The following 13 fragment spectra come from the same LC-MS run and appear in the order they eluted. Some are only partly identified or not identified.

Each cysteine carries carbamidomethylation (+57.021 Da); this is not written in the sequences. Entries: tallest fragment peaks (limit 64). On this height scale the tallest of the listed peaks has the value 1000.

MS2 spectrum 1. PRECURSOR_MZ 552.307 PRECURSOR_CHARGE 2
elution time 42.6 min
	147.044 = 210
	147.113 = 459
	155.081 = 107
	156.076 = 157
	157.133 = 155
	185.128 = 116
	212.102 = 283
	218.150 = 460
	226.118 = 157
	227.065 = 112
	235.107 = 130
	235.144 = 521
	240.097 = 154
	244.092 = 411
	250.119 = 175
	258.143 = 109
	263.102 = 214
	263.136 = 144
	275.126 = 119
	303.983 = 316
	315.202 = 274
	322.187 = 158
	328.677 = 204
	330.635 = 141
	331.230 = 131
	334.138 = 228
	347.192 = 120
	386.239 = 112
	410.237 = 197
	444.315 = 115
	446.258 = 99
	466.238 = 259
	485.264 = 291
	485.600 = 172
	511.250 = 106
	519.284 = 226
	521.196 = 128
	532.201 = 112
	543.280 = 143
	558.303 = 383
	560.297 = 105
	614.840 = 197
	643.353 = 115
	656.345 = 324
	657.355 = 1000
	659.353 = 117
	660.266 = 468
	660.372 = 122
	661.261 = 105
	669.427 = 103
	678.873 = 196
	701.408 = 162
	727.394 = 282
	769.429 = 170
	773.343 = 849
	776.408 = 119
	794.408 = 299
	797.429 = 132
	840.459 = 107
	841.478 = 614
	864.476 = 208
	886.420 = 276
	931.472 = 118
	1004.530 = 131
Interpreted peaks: [(147.113, "y1"), (218.150, "y2"), (315.202, "y3"), (386.239, "y4"), (669.427, "y7"), (841.478, "y9"), (1004.530, "y10"), (263.136, "b2"), (235.144, "a2")]
Top candidate: VYGDIVAAPAK
Estimated confidence: 0.99
Chemical formula: C51H82N12O15
Protein's organism: Danio rerio

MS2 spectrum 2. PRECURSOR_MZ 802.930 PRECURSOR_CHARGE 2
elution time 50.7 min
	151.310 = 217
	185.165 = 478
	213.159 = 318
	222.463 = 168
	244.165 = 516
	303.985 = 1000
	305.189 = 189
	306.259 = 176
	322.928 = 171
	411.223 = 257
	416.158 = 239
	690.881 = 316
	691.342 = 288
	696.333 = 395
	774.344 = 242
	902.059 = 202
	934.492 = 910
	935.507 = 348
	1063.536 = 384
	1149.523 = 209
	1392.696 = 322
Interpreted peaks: [(244.165, "y2"), (934.492, "y8"), (1063.536, "y9"), (1392.696, "y12"), (213.159, "b2"), (411.223, "b4-H2O"), (185.165, "a2"), (691.342, "internal PEVHEV")]
Top candidate: LVSEIEPEVHEVPK
Estimated confidence: 0.90
Chemical formula: C72H117N17O24
Protein's organism: Danio rerio

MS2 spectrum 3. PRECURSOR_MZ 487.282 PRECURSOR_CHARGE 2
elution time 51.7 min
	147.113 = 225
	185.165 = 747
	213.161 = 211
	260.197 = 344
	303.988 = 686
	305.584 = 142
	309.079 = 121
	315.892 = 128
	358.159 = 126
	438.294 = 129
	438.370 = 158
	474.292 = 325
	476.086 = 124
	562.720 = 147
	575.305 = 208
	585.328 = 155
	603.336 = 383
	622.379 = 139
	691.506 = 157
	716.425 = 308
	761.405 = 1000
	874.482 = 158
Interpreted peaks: [(147.113, "y1"), (260.197, "y2"), (575.305, "y5"), (761.405, "y7"), (874.482, "y8"), (213.161, "b2"), (185.165, "a2"), (358.159, "internal EDL")]
Top candidate: VLSVAEDLK
Estimated confidence: 0.98
Chemical formula: C43H76N10O15
Protein's organism: Danio rerio

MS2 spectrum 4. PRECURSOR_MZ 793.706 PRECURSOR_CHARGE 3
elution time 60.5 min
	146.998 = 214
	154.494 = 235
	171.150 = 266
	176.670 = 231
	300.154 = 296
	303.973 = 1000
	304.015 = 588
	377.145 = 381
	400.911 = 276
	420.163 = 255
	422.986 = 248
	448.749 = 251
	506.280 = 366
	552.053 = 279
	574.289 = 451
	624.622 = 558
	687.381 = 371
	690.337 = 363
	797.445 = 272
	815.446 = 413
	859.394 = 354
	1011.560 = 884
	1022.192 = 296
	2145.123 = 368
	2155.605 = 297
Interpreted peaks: [(574.289, "y5"), (687.381, "y6"), (815.446, "y7"), (1011.560, "y9"), (506.280, "y9 2+"), (377.145, "b3")]
Top candidate: NDFQSGPASM[Oxidation]IGM[Oxidation]PVQLGNQQK
Estimated confidence: 0.60
Other candidates: another sequence or form (confidence 0.40)

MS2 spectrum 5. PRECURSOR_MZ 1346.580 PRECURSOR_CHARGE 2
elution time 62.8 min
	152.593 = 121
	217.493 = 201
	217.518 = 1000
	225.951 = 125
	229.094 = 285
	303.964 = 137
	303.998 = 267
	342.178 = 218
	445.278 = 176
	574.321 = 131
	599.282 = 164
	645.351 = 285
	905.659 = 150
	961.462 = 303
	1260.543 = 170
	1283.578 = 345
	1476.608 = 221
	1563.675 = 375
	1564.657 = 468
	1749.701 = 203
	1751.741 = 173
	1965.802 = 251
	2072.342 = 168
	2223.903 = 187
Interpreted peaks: [(445.278, "y4"), (574.321, "y5"), (645.351, "y6"), (1563.675, "y14"), (229.094, "b2"), (342.178, "b3"), (599.282, "b5")]
Top candidate: NNLQEENTWSDEEEEEAAEQVAK
Estimated confidence: 0.90
Chemical formula: C110H166N30O49
Protein's organism: Danio rerio

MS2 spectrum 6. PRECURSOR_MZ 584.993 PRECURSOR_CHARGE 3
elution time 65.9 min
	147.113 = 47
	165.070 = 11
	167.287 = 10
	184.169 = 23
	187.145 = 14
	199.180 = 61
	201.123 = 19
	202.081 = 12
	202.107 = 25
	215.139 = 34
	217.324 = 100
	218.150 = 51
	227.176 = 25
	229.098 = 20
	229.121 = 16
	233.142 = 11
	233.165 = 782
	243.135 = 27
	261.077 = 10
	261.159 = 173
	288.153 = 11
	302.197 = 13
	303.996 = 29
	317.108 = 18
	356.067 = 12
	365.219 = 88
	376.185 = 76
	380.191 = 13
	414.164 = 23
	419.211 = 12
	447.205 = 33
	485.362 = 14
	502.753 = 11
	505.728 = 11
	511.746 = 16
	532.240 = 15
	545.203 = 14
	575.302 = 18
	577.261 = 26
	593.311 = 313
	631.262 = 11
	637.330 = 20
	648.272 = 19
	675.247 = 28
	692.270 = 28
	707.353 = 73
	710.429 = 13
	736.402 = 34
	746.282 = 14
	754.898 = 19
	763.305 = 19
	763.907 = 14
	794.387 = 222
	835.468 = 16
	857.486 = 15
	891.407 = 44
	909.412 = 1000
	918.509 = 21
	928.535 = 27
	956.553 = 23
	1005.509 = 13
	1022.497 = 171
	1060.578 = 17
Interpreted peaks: [(147.113, "y1"), (637.330, "y5"), (736.402, "y6"), (835.468, "y7"), (1060.578, "y9"), (707.353, "y12 2+"), (763.907, "y13 2+"), (227.176, "b2"), (918.509, "b8"), (754.898, "y13-H2O 2+"), (199.180, "a2")]
Top candidate: LLLEHSPQVVNFQTK
Estimated confidence: 0.90
Chemical formula: C80H129N21O23
Protein's organism: Danio rerio
Another precursor seems to contribute: FLDSNPMFAK, charge 2, m/z 585.29; its peaks: y2 218.150, b2 261.159, y3 365.219, b3 376.185, b5 577.261, y5 593.311, y7 794.387, y8 909.412, y9 1022.497

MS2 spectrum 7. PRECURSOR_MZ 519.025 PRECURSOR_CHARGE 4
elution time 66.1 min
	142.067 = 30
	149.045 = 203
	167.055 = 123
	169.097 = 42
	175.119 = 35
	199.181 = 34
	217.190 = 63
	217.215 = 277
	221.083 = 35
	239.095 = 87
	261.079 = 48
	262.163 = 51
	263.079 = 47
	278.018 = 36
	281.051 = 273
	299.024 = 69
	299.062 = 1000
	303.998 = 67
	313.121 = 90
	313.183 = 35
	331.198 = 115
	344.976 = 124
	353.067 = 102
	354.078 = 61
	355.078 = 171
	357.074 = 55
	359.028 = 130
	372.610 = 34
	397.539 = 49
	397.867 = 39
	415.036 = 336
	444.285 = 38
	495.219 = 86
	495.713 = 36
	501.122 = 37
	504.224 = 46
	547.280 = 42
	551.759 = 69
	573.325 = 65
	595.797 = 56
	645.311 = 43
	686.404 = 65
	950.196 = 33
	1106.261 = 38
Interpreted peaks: [(331.198, "y3"), (444.285, "y4"), (573.325, "y5"), (686.404, "y6"), (645.311, "b6"), (504.224, "b9 2+"), (313.183, "y3-H2O"), (495.219, "b9-H2O 2+"), (495.713, "b9-NH3 2+"), (551.759, "b10-H2O 2+")]
Top candidate: HAIDAHM[Oxidation]QSIPAVLEIPSK
Estimated confidence: 0.90
Chemical formula: C91H149N25O28S
Protein's organism: Danio rerio

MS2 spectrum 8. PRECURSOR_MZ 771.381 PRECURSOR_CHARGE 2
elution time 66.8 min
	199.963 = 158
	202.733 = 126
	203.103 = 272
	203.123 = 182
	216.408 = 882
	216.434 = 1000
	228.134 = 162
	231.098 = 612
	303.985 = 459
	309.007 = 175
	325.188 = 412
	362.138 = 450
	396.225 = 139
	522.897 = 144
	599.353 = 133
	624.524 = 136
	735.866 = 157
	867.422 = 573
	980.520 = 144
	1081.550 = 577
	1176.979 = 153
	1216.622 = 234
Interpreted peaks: [(867.422, "y8"), (980.520, "y9"), (1081.550, "y10"), (231.098, "b2"), (362.138, "b3"), (203.103, "a2")]
Top candidate: TEMVTISDTFAAQK
Estimated confidence: 0.90
Chemical formula: C66H108N16O24S
Protein's organism: Danio rerio

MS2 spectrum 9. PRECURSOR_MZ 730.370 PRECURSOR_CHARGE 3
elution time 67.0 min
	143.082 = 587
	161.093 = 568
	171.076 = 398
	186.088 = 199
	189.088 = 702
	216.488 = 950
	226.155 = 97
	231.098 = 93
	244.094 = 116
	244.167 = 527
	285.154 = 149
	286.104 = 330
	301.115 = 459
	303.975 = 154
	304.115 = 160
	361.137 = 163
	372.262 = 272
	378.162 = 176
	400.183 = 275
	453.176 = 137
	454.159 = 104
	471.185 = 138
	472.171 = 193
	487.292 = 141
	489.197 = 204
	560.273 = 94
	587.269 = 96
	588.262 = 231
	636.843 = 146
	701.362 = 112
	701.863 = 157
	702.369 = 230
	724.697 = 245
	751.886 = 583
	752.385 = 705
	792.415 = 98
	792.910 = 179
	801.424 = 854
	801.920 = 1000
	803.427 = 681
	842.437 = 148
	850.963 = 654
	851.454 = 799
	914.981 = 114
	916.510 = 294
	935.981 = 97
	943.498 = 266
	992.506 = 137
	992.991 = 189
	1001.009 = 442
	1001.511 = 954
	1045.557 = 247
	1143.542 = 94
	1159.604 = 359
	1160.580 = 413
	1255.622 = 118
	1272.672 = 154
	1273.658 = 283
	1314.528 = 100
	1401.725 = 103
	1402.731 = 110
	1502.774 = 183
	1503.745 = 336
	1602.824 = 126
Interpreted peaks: [(244.167, "y2"), (372.262, "y3"), (487.292, "y4"), (702.369, "y6"), (803.427, "y7"), (916.510, "y8"), (1045.557, "y9"), (1159.604, "y10"), (1272.672, "y11"), (636.843, "y11 2+"), (1401.725, "y12"), (701.362, "y12 2+"), (1502.774, "y13"), (751.886, "y13 2+"), (801.424, "y14 2+"), (850.963, "y15 2+"), (914.981, "y16 2+"), (943.498, "y17 2+"), (1001.009, "y18 2+"), (189.088, "b2"), (304.115, "b3"), (361.137, "b4"), (489.197, "b5"), (588.262, "b6"), (226.155, "y2-H2O"), (792.415, "y14-H2O 2+"), (792.910, "y14-NH3 2+"), (842.437, "y15-NH3 2+"), (992.506, "y18-NH3 2+"), (171.076, "b2-H2O"), (286.104, "b3-H2O"), (471.185, "b5-H2O"), (472.171, "b5-NH3"), (161.093, "a2"), (560.273, "a6"), (724.697, "parent-NH3 3+"), (186.088, "internal GQ"), (231.098, "internal TE"), (244.094, "internal NE"), (285.154, "internal GQV"), (301.115, "internal DGQ"), (400.183, "internal DGQV"), (701.863, "y12 2+ 13C"), (752.385, "y13 2+ 13C"), (801.920, "y14 2+ 13C"), (1001.511, "y18 2+ 13C"), (1402.731, "y12 13C")]
Top candidate: STDGQVVTELNEITTNDKPK
Estimated confidence: 0.99
Chemical formula: C91H153N25O37
Protein's organism: Danio rerio

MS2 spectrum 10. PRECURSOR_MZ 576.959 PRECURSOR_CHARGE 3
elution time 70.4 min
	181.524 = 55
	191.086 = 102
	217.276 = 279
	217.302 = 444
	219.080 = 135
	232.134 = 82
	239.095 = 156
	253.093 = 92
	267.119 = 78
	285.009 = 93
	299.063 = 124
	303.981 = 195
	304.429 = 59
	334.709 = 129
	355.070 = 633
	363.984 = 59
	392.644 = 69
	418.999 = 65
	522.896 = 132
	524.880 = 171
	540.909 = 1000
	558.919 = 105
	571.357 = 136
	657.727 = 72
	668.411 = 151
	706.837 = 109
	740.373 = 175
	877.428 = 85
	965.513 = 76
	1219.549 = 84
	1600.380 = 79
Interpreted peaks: [(571.357, "y5"), (668.411, "y6"), (334.709, "y6 2+"), (965.513, "y9-H2O"), (267.119, "a2")]
Top candidate: MYPASPVEDAPPVSLR
Estimated confidence: 0.60
Other candidates: another sequence or form (confidence 0.40)

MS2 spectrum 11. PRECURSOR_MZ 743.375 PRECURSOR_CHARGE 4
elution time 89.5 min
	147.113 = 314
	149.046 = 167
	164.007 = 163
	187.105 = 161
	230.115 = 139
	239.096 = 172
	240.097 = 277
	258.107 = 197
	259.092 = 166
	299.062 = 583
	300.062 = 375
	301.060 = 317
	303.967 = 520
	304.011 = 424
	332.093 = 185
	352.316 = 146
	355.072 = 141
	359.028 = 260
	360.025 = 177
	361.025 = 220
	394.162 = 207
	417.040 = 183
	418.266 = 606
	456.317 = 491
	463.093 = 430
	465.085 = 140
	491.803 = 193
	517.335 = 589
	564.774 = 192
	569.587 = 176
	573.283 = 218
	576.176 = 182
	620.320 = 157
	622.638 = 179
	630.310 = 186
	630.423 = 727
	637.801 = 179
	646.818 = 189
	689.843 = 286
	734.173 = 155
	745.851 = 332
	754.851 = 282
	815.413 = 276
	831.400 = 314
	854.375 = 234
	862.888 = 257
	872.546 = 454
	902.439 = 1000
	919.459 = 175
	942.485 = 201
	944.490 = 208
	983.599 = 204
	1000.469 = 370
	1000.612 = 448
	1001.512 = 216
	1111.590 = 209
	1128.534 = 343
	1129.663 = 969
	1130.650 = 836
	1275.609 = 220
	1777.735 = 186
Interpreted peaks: [(147.113, "y1"), (418.266, "y4"), (517.335, "y5"), (630.423, "y6"), (872.546, "y8"), (1000.612, "y9"), (1129.663, "y10"), (230.115, "b2"), (919.459, "b9"), (573.283, "b11 2+"), (646.818, "b12 2+"), (754.851, "b14 2+"), (491.803, "y9-H2O 2+"), (831.400, "b8-NH3"), (902.439, "b9-NH3"), (1128.534, "b11-NH3"), (564.774, "b11-NH3 2+"), (1275.609, "b12-NH3"), (745.851, "b14-H2O 2+"), (862.888, "b16-H2O 2+"), (240.097, "internal EQ-H2O"), (258.107, "internal EQ")]
Top candidate: QTAPIHAEAPEFTDM[Oxidation]SVEQEILVTGIK
Estimated confidence: 0.90
Chemical formula: C130H208N32O45S
Protein's organism: Danio rerio

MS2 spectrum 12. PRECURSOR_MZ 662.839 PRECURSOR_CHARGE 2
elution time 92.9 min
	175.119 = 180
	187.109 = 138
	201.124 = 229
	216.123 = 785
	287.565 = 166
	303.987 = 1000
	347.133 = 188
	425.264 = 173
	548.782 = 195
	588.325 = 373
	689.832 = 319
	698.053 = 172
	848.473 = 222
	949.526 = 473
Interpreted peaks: [(175.119, "y1"), (425.264, "y3"), (588.325, "y4"), (848.473, "y6"), (949.526, "y7"), (548.782, "y8 2+"), (201.124, "a2")]
Top candidate: DLM[Oxidation]TFLYHLR
Estimated confidence: 0.99
Chemical formula: C61H93N15O16S
Protein's organism: Danio rerio

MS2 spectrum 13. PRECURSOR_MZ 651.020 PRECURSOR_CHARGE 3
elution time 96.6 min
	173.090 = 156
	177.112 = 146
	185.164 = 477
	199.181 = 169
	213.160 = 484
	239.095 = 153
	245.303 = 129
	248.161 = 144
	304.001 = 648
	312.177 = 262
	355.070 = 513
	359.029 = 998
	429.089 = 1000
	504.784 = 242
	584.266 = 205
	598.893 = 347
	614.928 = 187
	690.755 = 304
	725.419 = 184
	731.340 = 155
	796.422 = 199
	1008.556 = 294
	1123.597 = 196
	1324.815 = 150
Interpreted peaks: [(248.161, "y2"), (725.419, "y7"), (1008.556, "y9"), (504.784, "y9 2+"), (1123.597, "y10"), (796.422, "y15 2+"), (213.160, "b2"), (185.164, "a2"), (584.266, "internal PNGSID")]
Top candidate: IVFPNGSIDPWHALGVTK
Estimated confidence: 0.90
Chemical formula: C92H139N23O24
Protein's organism: Danio rerio

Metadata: The sample under study is from Danio rerio. Recorded for this sample: material: photoreceptor outer segments (retina); genotype: wild type sibling; time: adult, 5 months; extract: sucrose gradient enriched outer segments. Enzymatic digestion was performed using trypsin. Spectra from Q Exactive HF, fragmentation method HCD.